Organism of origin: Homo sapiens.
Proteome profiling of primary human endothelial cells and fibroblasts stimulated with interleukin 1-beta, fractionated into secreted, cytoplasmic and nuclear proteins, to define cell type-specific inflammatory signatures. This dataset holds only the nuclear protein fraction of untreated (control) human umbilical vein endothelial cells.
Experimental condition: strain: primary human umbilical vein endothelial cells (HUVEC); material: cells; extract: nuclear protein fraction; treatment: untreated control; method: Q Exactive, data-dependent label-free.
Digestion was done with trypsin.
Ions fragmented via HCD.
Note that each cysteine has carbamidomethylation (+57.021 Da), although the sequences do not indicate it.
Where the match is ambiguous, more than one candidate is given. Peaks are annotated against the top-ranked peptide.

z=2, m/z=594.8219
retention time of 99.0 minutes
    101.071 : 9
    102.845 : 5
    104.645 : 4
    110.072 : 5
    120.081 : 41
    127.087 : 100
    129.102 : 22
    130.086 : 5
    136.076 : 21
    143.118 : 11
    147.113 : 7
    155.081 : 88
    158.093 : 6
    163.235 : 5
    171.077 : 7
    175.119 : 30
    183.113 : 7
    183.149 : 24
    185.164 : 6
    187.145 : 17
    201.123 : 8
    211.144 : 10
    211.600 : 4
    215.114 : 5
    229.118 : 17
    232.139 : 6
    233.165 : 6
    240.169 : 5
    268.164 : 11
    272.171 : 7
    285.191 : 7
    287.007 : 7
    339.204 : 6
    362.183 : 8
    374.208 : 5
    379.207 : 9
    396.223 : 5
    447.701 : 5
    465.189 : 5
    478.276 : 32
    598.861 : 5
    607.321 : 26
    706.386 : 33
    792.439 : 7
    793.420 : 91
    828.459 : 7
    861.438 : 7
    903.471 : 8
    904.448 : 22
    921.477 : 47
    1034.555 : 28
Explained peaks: {"y(1) +R": 175.119, "y(2) +G": 232.139, "y(3) +F": 379.207, "y(4) +V": 478.276, "y(5) +Q[Deamidated]": 607.321, "y(6) +V": 706.386, "y(7) +S": 793.420, "y(8) +Q": 921.477, "y(9) +L": 1034.555, "b(2) +GP": 155.081, "b(3) +L": 268.164, "b(4) +Q": 396.223, "y(1)-NH3": 158.093, "y(2)-NH3": 215.114, "y(3)-NH3": 362.183, "y(8)-H2O": 903.471, "y(8)-NH3": 904.448, "a(2)": 127.087, "a(3)": 240.169, "internal PL-CO": 183.149, "internal VQ[Deamidated]-CO": 201.123, "internal PL": 211.144, "internal VQ[Deamidated]": 229.118, "internal PLQ": 339.204, "immonium Q": 101.071, "immonium F": 120.081}
Proposed sequence: GPLQSVQ[Deamidated]VFGR
Conf.: 99%
Formula: C53H85N15O16; Precursor mass error: -0.5 ppm; Protein: Small ribosomal subunit protein uS9 (RPS16, P62249); Stretches of unproven order: G1-P2